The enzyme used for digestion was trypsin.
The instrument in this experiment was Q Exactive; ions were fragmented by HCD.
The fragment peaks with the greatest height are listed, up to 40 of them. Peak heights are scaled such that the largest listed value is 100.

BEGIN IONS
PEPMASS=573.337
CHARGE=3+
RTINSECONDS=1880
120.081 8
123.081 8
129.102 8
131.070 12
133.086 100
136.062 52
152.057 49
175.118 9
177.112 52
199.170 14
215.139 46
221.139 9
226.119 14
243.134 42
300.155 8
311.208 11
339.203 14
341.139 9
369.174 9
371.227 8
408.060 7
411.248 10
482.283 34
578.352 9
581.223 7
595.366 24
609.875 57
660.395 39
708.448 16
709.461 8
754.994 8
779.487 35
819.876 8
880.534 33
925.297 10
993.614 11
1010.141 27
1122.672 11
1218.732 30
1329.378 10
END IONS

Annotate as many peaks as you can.
175.118 -> y1 | 411.248 -> y3 | 482.283 -> y4 | 595.366 -> y5 | 708.448 -> y6 | 779.487 -> y7 | 880.534 -> y8 | 993.614 -> y9 | 1218.732 -> y12 | 609.875 -> y12^2 | 660.395 -> y13^2 | 243.134 -> b2 | 300.155 -> b3 | 215.139 -> a2 | 226.119 -> int. PGA | 339.203 -> int. PGAL

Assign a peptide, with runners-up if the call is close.
1. IEGVTPGALTALLAHVR | firm, 99%

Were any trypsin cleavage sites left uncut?
Count: 0.

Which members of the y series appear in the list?
y1, y3, y4, y5, y6, y7, y8, y9, y12 and y13.

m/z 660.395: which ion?
The identity of the m/z 660.395 peak is y13^2: the last 13 residues (TPGALTALLAHVR), charge 2+.